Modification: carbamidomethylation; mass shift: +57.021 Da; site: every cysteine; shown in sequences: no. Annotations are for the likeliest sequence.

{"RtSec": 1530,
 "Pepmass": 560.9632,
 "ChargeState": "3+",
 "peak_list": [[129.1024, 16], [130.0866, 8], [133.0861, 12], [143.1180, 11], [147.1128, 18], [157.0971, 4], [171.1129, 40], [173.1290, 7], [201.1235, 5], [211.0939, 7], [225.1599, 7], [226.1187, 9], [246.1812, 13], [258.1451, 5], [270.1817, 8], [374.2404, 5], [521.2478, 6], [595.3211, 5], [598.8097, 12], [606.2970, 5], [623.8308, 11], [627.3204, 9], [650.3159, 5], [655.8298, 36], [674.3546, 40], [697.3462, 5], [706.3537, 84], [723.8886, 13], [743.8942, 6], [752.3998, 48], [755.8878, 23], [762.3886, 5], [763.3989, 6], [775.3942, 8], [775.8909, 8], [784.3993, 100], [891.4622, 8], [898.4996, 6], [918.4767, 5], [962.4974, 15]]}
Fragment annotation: 147.1128: y1, 246.1812: y2, 374.2404: y3, 650.3159: y5, 763.3989: y6, 891.4622: y7, 962.4974: y8, 598.8097: y10 2+, 627.3204: y11 2+, 655.8298: y12 2+, 706.3537: y13 2+, 755.8878: y14 2+, 784.3993: y15 2+, 171.1129: b2, 270.1817: b3, 918.4767: b10, 129.1024: y1-H2O, 130.0866: y1-NH3, 898.4996: y8-CH4SO, 595.3211: y11-CH4SO 2+, 623.8308: y12-CH4SO 2+, 674.3546: y13-CH4SO 2+, 697.3462: y13-H2O 2+, 723.8886: y14-CH4SO 2+, 752.3998: y15-CH4SO 2+, 775.3942: y15-H2O 2+, 775.8909: y15-NH3 2+, 143.1180: a2, 157.0971: int GV, 173.1290: int VT-CO, 201.1235: int VT, 258.1451: int GVT
Likeliest peptide: IGVTGGPHAQIM[Oxidation]EQVK
Probability correct: 0.99
Calculated monoisotopic mass: 1679.8665 Da; Precursor error: +0.8 ppm; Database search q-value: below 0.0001; Protein: Lipoprotein (H16_A0813, Q0KDG1); Location: 32-47

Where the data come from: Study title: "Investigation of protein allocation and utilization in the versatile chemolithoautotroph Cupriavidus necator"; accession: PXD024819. In terms of species, the sample is from Cupriavidus necator H16. Conditions of this sample: strain: H16 (DSM 428); genome: GCA_000009285.2; material: whole cells; setting: chemostat steady state; medium: minimal medium, ammonium limitation (fructose carbon source); dilution rate: 0.25 per hour. Proteolysis was carried out with trypsin. The instrument in this experiment was Q Exactive HF; ions were fragmented by HCD.